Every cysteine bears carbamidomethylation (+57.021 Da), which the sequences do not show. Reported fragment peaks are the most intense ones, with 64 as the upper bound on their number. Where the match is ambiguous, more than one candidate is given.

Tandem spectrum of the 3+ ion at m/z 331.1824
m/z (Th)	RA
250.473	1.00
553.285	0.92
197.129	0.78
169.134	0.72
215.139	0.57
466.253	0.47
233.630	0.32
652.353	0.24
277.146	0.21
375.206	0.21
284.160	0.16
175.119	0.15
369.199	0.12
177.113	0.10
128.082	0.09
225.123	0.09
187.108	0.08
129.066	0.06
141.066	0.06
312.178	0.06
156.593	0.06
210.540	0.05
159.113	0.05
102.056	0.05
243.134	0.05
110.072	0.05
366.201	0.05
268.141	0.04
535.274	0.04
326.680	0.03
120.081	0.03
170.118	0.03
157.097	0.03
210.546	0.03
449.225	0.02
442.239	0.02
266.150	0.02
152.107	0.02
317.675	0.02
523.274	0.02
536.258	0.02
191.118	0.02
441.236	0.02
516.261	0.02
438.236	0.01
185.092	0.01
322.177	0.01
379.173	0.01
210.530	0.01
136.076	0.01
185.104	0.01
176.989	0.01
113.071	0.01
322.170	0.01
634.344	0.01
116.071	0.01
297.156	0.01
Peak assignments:
m/z 175.119: y1
m/z 312.178: y2
m/z 156.593: y2^2+
m/z 369.199: y3
m/z 185.104: y3^2+
m/z 466.253: y4
m/z 233.630: y4^2+
m/z 553.285: y5
m/z 277.146: y5^2+
m/z 652.353: y6
m/z 326.680: y6^2+
m/z 375.206: y7^2+
m/z 250.473: y7^3+
m/z 243.134: b2
m/z 449.225: y4-NH3
m/z 535.274: y5-H2O
m/z 536.258: y5-NH3
m/z 268.141: y5-H2O^2+
m/z 634.344: y6-H2O
m/z 317.675: y6-H2O^2+
m/z 366.201: y7-H2O^2+
m/z 225.123: b2-H2O
m/z 322.177: b3-H2O
m/z 102.056: a1
m/z 215.139: a2
m/z 157.097: int(SP-CO)
m/z 159.113: int(VS-CO)
m/z 169.134: int(PV-CO)
m/z 185.092: int(SP)
m/z 187.108: int(VS)
m/z 197.129: int(PV)
m/z 266.150: int(PVS-H2O)
m/z 284.160: int(PVS)
m/z 379.173: int(SPGH)
m/z 438.236: int(PVSPG)
m/z 110.072: immonium H
Top candidate: ELPVSPGHR
Probability correct: 99%
Chemical formula: C43H70N14O13 | Theoretical neutral mass: 990.5247 Da | Precursor error: +0.7 ppm | Explained intensity: 91% | Protein match: Nuclear factor erythroid 2-related factor 2 (NFE2L2, Q16236) | Location: 429-437 | Taxon: Homo sapiens | Order not shown by the fragments: E1-L2

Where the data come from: Organism: Homo sapiens. Conditions of this sample: strain: U2OS; material: cells; method: Q Exactive HF; fraction: F2. Enzymatic digestion was performed using trypsin. Fragmentation technique: HCD.